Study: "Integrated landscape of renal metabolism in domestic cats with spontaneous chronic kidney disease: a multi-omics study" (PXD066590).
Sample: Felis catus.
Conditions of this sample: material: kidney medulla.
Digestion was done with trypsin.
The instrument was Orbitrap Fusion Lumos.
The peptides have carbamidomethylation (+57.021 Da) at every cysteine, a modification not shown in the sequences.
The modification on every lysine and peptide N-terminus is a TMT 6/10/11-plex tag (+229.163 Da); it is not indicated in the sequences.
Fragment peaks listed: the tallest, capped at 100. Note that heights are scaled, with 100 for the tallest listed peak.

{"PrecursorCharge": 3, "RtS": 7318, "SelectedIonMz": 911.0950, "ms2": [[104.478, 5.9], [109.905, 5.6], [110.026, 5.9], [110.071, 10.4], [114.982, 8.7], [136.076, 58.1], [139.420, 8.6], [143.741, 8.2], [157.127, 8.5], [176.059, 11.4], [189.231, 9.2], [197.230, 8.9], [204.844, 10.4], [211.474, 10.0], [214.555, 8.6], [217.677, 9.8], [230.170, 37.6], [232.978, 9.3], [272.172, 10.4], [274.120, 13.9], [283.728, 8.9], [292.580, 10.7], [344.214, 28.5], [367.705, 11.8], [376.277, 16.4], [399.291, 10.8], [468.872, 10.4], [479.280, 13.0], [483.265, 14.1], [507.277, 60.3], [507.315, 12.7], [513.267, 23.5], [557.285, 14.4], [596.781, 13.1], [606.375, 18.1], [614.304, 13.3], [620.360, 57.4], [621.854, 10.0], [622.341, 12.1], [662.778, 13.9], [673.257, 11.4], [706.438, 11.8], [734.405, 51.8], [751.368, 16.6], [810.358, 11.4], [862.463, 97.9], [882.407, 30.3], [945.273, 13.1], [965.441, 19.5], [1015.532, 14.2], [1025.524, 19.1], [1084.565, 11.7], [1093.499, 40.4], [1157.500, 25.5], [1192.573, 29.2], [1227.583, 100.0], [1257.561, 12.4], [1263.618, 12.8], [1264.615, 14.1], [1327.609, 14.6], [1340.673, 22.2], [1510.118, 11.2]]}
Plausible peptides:
1) NYINQYSDIAVQMMM(ox)HM(ox)QPR: 25%
2) NYINQYSDIAVQMM(ox)MHM(ox)QPR: 20%
3) NYINQYSDIAVQM(ox)MMHM(ox)QPR: 20%
4) NYINQYSDIAVQMM(ox)M(ox)HMQPR: 15%
5) another sequence or form: 20%
The doubt is over which residue is modified.
Fragment assignments for the first candidate:
  1227.583 b8
  862.463 b5
  507.277 b2
  136.076 Imm-Y
  620.360 b3
  734.405 b4
  230.170 tag ion
  344.214 b1
  1157.500 y9-CH4SO
  1340.673 b9
  1025.524 b6
  1327.609 y11-CH4SO
  483.265 y4-CH4SO
  479.280 a2
  810.358 y13++
  272.172 y2
  110.071 Imm-H